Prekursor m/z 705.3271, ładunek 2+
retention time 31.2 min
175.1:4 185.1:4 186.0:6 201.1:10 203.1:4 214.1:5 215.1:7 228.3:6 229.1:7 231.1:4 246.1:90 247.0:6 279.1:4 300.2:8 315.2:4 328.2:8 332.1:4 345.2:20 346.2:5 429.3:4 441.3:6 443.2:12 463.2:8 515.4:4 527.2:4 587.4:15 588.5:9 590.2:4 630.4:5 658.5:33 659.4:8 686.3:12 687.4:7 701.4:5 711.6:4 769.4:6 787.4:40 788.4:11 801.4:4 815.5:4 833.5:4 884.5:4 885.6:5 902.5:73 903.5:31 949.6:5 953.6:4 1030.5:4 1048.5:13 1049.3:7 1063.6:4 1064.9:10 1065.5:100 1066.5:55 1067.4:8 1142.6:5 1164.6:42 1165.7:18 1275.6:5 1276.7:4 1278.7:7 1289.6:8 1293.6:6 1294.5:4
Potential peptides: {"MNVYDEANNLAR": "99%"}
PTMs: none
Monoisotopic mass: 1408.6405 Da
Share of listed intensity explained: 70%
Bonds covered: 8 of 11
Measured neutral mass: 1408.640 Da
Residues the ladder does not order: N8-A11
Fragment matches:
ion	m/z
y9	1065.5
b2 or y2	246.1
y8	902.5
y9 iso1	1066.5
y10	1164.6
y7	787.4
y6	658.5
y8 iso1	903.5
b3	345.2
y10 iso1	1165.7
y5	587.4
y9-NH3	1048.5
y7 iso1	788.4
y6 iso1	659.4
b3-NH3	328.2
y11	1278.7
y9-NH3 iso1	1049.3
y7-H2O	769.4
y1	175.1
y8-H2O	884.5

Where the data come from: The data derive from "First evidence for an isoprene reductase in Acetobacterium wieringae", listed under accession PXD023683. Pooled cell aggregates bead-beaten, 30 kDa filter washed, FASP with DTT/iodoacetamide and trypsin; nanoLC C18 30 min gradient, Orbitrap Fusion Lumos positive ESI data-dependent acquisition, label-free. The sample: organism: enrichment culture (Acetobacterium wieringae and Comamonas sp.); material: cells; medium: H2/bicarbonate minimal medium; treatment: no isoprene; time: 10 days. Proteins were proteolysed with trypsin. Tandem mass spectra were obtained on Orbitrap Fusion Lumos by means of HCD fragmentation. Fragment tolerance: 0.5 m/z.